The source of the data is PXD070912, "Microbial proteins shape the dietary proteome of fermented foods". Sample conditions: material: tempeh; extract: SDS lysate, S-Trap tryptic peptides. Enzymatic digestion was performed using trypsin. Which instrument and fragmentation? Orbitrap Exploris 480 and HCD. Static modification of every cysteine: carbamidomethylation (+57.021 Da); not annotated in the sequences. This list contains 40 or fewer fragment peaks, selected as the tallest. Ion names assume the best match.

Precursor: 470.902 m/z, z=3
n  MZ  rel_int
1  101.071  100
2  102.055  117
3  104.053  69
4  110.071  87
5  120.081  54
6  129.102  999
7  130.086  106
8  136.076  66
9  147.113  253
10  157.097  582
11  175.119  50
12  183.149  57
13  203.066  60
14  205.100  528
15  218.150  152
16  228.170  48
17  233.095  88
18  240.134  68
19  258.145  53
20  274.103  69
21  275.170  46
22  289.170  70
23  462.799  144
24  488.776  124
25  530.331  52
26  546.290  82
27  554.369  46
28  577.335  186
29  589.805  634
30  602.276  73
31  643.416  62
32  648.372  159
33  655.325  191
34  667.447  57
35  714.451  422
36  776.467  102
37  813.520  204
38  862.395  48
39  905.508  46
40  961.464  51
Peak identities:
- 102.055: imm(E)
- 104.053: imm(M)
- 129.102: y1-H2O
- 130.086: y1-NH3
- 136.076: imm(Y)
- 147.113: y1
- 203.066: int. SD
- 205.100: a2
- 218.150: y2
- 233.095: b2
- 240.134: int. EK-H2O
- 258.145: int. EK
- 274.103: int. SDA
- 289.170: y5^2+
- 488.776: y9^2+
- 546.290: y10^2+
- 577.335: y5
- 589.805: y11^2+
- 648.372: y6
- 655.325: y12^2+
- 776.467: y7
- 905.508: y8
ID: TMSDAEKAPYVAK
Confidence: 99%
Modifications: none; Molecular formula: C61H99N15O21S; Theoretical neutral mass: 1409.6861 Da; Cleavages seen: 10 of 12; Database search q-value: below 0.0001; Stretches of unproven order: P9-V11